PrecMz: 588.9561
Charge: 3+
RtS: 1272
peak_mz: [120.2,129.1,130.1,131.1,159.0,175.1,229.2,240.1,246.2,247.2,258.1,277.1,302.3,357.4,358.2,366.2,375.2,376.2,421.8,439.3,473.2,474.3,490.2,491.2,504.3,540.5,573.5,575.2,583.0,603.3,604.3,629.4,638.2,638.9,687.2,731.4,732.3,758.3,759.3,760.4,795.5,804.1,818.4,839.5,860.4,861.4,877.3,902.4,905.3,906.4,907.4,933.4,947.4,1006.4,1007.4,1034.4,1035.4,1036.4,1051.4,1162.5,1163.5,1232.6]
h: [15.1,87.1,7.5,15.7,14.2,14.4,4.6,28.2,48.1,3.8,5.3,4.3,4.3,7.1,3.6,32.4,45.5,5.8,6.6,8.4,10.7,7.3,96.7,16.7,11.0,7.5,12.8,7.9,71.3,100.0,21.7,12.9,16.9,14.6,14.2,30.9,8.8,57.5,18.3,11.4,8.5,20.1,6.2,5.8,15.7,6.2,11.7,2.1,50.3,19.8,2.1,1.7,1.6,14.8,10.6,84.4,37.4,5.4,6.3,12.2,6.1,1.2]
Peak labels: 120.2 [imm(F)], 131.1 [a2], 159.0 [b2], 175.1 [y1], 229.2 [y2-NH3], 246.2 [y2], 302.3 [y5 2+], 366.2 [y6 2+], 375.2 [y3], 376.2 [y3 isotope], 473.2 [a5 or y4-NH3], 490.2 [y4], 491.2 [y4 isotope], 504.3 [y8 2+], 575.2 [y10 2+], 583.0 [p-H2O 3+], 603.3 [y5], 604.3 [y5 isotope], 629.4 [b12-H2O 2+], 638.2 [b12 2+], 687.2 [b7], 731.4 [y6], 732.3 [y6 isotope], 758.3 [b8], 759.3 [b8 isotope], 804.1 [y14 2+], 839.5 [y15 2+], 860.4 [y7], 861.4 [y7 isotope], 905.3 [b9], 906.4 [b9 isotope], 1034.4 [b10], 1035.4 [b10 isotope], 1162.5 [b11], 1163.5 [b11 isotope]
What it could be: {"SAADRDAAFEKIN[+0.9840]EAR": "confident"}
Mods: deamidation on N13
Molecular formula: C73H117N23O28
Calculated mass: 1763.8438 Da
Error: +1.5 ppm
Intensity explained: 77%
Precursor neutral mass: 1763.846 Da
Order taken from the database: A3-D6

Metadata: Digest: trypsin. The mass spectrometer used was Orbitrap Fusion, with HCD as the fragmentation method. Fragment tolerance: 0.5 m/z.